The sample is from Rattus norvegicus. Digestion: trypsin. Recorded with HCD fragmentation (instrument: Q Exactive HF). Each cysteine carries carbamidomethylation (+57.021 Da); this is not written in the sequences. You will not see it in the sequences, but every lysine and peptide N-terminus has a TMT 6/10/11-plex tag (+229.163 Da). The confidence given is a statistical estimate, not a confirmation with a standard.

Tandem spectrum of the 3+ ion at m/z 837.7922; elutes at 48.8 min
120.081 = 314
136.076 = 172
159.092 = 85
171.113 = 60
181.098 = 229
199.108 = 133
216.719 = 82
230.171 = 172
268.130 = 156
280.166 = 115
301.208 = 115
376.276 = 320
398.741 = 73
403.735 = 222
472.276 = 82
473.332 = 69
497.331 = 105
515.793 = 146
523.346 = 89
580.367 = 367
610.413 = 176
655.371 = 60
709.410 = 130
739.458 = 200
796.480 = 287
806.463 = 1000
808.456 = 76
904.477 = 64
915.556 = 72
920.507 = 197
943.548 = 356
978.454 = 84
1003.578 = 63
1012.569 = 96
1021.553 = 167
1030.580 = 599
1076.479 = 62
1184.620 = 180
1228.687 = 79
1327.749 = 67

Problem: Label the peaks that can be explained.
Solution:
y1 376.276
y2 523.346
y3 580.367
y4 709.410
y5 806.463
y5²⁺ 403.735
y6 920.507
y7 1021.553
y8 1184.620
b1 301.208
b3 497.331
b4 610.413
b5 739.458
b6 796.480
b7 943.548
b8 1030.580
b10 1228.687
b11 1327.749
b8-H2O 1012.569
a7 915.556
internal PT-CO 171.113
internal PT-H2O 181.098
internal PT 199.108
immonium F 120.081
immonium Y 136.076
tag ion 230.171

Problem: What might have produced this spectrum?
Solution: APVIEGFSPTVYTNPEGFK - 0.99